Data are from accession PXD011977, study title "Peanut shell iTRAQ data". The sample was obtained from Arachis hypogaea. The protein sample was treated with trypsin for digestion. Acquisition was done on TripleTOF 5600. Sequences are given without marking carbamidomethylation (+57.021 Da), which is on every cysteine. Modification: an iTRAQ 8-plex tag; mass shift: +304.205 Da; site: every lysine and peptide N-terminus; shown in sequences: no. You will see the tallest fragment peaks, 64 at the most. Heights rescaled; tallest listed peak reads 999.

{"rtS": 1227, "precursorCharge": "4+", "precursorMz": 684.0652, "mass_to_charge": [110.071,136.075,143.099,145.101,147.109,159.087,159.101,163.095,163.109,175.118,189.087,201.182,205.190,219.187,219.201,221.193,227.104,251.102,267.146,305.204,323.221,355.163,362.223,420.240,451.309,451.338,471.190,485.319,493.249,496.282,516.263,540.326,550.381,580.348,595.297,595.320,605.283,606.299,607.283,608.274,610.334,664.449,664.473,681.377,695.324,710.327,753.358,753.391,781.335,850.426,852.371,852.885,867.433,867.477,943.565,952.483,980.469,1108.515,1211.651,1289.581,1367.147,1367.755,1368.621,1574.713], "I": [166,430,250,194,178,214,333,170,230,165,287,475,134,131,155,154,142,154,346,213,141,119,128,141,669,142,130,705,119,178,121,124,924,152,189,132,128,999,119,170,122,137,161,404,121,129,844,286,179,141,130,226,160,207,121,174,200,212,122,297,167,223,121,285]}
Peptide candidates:
* DADGRPDEEVADEYWANHIAR | 90%
Molecular formula: C110[13C]7H173N34[15N]O41; Intensity explained: 22%; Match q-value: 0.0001
Marked peaks: 110.071 = H immonium, 136.075 = Y immonium, 175.118 = y1, 420.240 = b1, 516.263 = b7++, 606.299 = b3, 610.334 = y5, 681.377 = y6, 850.426 = y7-NH3, 852.371 = b13++, 1289.581 = b9, 1574.713 = b12